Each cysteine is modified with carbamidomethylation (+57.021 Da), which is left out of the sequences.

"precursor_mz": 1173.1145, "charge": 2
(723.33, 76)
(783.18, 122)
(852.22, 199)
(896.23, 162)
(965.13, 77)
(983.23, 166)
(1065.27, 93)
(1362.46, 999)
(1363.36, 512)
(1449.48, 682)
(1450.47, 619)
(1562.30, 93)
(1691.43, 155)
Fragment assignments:
y9	1065.27
y12	1362.46
y13	1449.48
y15	1691.43
b7	783.18
b8	896.23
b9	983.23
b9-H2O	965.13
y12 M+1	1363.36
y13 M+1	1450.47
Top hit: IADQLLELSPAELDDYSALLR
Estimated confidence: good
PTMs: none
Elemental formula: C104H169N25O36
Calculated mass: 2344.2162 Da
Precursor mass error: -0.8 ppm
Matched intensity: 91%
Bond coverage: 5 of 20
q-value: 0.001
From protein: Os07g0626100 protein (OJ1339_F05.119, A3BMD9)
Protein's organism: Oryza sativa
Residues the ladder does not order: I1-L6, P10-E12, L13-R21

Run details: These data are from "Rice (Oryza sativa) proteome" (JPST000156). Derived from Oryza sativa. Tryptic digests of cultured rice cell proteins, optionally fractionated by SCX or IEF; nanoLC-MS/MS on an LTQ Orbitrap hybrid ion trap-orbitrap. Experimental condition: material: undifferentiated cultured cells; extract: tryptic digest. Cleaved with trypsin. Instrument = LTQ Orbitrap. Low-resolution MS/MS; allow 0.5 m/z on fragment masses.